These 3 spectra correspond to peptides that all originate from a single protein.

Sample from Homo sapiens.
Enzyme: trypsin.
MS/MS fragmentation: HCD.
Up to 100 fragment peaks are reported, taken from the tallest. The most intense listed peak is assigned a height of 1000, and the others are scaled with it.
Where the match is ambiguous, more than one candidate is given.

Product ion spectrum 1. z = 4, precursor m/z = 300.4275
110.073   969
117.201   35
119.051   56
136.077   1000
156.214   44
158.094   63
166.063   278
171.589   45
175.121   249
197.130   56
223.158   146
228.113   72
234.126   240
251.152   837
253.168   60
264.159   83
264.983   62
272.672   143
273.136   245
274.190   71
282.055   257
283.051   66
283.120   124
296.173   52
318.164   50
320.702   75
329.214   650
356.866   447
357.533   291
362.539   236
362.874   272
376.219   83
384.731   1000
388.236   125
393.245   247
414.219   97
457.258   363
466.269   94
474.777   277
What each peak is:
175.121,y1
274.190,y2
388.236,y3
272.672,y4 2+
329.214,y5 2+
393.245,y6 2+
474.777,y7 2+
362.539,y8 3+
251.152,b2
414.219,b3
158.094,y1-NH3
264.159,y4-NH3 2+
320.702,y5-NH3 2+
384.731,y6-NH3 2+
223.158,a2
296.173,precursor-NH3 4+
110.073,imm H
136.077,imm Y
362.874,y8 3+ isotope
Candidates, best first:
#1 LHYQLRNVR [0.99]

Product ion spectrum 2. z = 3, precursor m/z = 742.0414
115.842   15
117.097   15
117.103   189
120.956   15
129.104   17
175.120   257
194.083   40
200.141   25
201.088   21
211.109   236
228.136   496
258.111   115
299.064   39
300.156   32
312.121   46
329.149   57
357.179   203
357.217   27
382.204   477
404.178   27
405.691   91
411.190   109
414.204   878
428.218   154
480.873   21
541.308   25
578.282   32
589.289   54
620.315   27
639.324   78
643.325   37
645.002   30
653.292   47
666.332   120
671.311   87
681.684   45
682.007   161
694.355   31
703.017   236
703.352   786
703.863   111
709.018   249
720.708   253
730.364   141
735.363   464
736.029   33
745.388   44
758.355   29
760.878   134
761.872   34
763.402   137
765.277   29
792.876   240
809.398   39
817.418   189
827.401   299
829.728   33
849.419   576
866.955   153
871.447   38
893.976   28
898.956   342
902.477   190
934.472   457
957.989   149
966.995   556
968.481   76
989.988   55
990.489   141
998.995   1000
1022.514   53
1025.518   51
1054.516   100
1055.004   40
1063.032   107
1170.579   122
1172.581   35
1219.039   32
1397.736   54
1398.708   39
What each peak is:
175.120,y1
827.401,y6
414.204,y6 2+
671.311,y10 2+
735.363,y11 2+
792.876,y12 2+
849.419,y13 2+
898.956,y14 2+
934.472,y15 2+
998.995,y16 2+
666.332,y16 3+
1063.032,y17 2+
709.018,y17 3+
228.136,b2
357.179,b3
428.218,b4
763.402,y6-CH4SO
809.398,y6-H2O
382.204,y6-CH4SO 2+
405.691,y6-NH3 2+
760.878,y12-CH4SO 2+
817.418,y13-CH4SO 2+
866.955,y14-CH4SO 2+
902.477,y15-CH4SO 2+
966.995,y16-CH4SO 2+
989.988,y16-H2O 2+
990.489,y16-NH3 2+
1054.516,y17-NH3 2+
211.109,b2-NH3
411.190,b4-NH3
200.141,a2
720.708,precursor-CH4SO 3+
201.088,internal EA
258.111,internal QE
300.156,internal EAV
329.149,internal QEA
357.217,internal LDK
653.292,internal PHRM[Oxidation]D
Candidates, best first:
#1 VQEAVLDKWVNDPHRM[Oxidation]DR [0.99]

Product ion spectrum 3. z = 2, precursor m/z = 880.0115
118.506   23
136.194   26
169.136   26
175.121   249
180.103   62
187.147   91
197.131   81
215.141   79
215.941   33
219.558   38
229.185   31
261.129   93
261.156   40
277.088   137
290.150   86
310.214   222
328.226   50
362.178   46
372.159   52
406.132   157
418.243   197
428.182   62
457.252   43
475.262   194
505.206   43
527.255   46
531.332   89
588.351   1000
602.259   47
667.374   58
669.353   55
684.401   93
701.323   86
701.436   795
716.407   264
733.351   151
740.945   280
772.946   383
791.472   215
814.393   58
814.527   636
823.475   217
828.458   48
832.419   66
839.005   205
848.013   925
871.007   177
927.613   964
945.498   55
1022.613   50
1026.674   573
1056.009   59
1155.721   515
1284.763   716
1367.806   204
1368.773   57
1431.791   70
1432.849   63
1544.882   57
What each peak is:
175.121,y1
290.150,y2
418.243,y3
531.332,y4
588.351,y5
701.436,y6
814.527,y7
927.613,y8
1026.674,y9
1155.721,y10
1284.763,y11
1431.791,y12
716.407,y12 2+
1544.882,y13
772.946,y13 2+
823.475,y14 2+
215.141,b2
328.226,b3
475.262,b4
733.351,b6
832.419,b7
945.498,b8
684.401,y6-NH3
1367.806,y12-CH4SO
740.945,y13-CH4SO 2+
791.472,y14-CH4SO 2+
197.131,b2-H2O
310.214,b3-H2O
457.252,b4-H2O
669.353,b6-CH4SO
187.147,a2
848.013,precursor-CH4SO 2+
871.007,precursor-H2O 2+
261.129,internal LM[Oxidation]
277.088,internal M[Oxidation]E
362.178,internal TLM[Oxidation]
406.132,internal M[Oxidation]EE
Candidates, best first:
#1 LTLM[Oxidation]EEVLLLGLKDR [0.99]

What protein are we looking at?
Golgi phosphoprotein 3 (GOLPH3, Q9H4A6).

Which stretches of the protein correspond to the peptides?
LTLMEEVLLLGLKDR (60-74), LHYQLRNVR (166-174), VQEAVLDKWVNDPHRMDR (217-234).

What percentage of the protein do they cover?
A total of 42 of 298 residues (14%).